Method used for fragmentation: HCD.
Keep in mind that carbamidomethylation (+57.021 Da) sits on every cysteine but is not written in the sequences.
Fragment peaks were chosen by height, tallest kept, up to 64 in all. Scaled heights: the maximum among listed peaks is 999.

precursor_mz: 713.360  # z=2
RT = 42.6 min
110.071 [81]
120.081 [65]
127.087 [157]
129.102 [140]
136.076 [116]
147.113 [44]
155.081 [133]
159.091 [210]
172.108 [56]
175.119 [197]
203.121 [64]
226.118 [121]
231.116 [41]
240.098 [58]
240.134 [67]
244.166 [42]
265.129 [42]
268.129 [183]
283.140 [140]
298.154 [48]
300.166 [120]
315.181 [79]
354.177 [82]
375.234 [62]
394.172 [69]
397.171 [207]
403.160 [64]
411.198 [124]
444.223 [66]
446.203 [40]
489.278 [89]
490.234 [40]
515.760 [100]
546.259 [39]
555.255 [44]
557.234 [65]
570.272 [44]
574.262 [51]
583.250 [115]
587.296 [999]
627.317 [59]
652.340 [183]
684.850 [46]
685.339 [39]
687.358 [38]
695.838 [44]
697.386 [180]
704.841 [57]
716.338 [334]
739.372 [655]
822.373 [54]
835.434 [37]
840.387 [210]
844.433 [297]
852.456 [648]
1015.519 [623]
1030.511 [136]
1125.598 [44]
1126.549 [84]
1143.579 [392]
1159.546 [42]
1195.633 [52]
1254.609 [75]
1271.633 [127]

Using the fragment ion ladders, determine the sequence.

The precursor at m/z 713.360 with charge 2+ has a neutral mass of 1424.705 Da.

y ladder (C-terminus first), start = water + proton (19.018):
y1 175.119: +156.101 = R
y3 375.234: +200.115 = a mass that would fit L/I + S, or T + V
y4 489.278: +114.044 = N
y5 652.340: +163.062 = Y
y6 739.372: +87.032 = S
y7 852.456: +113.084 = L/I
y8 1015.519: +163.063 = Y
y9 1143.579: +128.060 = Q
y10 1271.633: +128.054 = Q
Last y ion to whole peptide (MH+): 154.08 = a mass that would fit G + P

The b series goes from the N-terminus, and its starting value is a proton (1.007):
b2 155.081: +154.074 = a mass that would fit G + P
b3 283.140: +128.059 = Q
b4 411.198: +128.058 = Q
b5 574.262: +163.064 = Y

Reading, N- to C-terminus: <154.074>QQYLSYN<200.115>R (unresolved stretches are given as masses). L = Leu or Ile.

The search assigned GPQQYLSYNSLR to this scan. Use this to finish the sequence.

154.074: GP, 154.074 by calculation
200.115: SL, 200.116 by calculation
The peptide's calculated mass is 1424.705 Da.

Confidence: 99%
Labelled peaks: 739.372 [y6] | 852.456 [y7] | 1015.519 [y8] | 1143.579 [y9] | 175.119 [y1] | 652.340 [y5] | 127.087 [a2] | 283.140 [b3] | 155.081 [b2] | 1271.633 [y10] | 411.198 [b4] | 226.118 [internal PQ] | 136.076 [imm Y] | 489.278 [y4] | 1126.549 [y9-NH3] | 354.177 [internal PQQ] | 1254.609 [y10-NH3] | 394.172 [b4-NH3] | 557.234 [b5-NH3] | 375.234 [y3] | 627.317 [y10-H2O^2+] | 704.841 [parent-NH3^2+] | 574.262 [b5] | 684.850 [y11^2+] | 265.129 [b3-H2O] | 835.434 [y7-NH3]